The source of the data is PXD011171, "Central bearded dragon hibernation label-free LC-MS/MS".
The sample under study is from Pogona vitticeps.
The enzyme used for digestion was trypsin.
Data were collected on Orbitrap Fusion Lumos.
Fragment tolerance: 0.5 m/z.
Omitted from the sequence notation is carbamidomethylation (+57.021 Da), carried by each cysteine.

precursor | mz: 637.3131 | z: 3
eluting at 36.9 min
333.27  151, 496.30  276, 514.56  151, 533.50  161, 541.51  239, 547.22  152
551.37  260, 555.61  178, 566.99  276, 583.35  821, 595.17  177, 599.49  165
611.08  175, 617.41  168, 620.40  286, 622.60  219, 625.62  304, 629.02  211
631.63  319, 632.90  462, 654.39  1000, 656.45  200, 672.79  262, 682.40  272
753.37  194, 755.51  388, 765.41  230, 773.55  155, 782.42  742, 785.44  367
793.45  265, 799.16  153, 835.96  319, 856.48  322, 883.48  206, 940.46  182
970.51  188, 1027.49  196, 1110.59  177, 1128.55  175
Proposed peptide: KVLAEDEANGTQASYASR, very strong
Cleavages seen: 10 of 17; Source protein: CAP-Gly domain-containing linker protein 1 isoform X1 (CLIP1, A0ABM5F1S2); Protein positions: 129-146; Taxon: Pogona vitticeps; Precursor neutral mass: 1908.917 Da
Fragment ions:
| m/z | ion |
|---|---|
| 333.27 | y3 +ASR |
| 496.30 | y4 +Y |
| 583.35 | y5 +S |
| 654.39 | y6 +A |
| 782.42 | y7 +Q |
| 883.48 | y8 +T |
| 940.46 | y9 +G |
| 541.51 | b5 |
| 656.45 | b6 +D |
| 856.48 | b8 +EA |
| 970.51 | b9 +N |
| 1027.49 | b10 +G |
| 514.56 | b10^2+ |
| 1128.55 | b11 +T |
| 629.02 | b12^2+ +Q |
| 765.41 | y7-17 |
| 1110.59 | b11-18 |
| 785.44 | b7 or y15^2+ |
| 631.63 | p-18^3+ |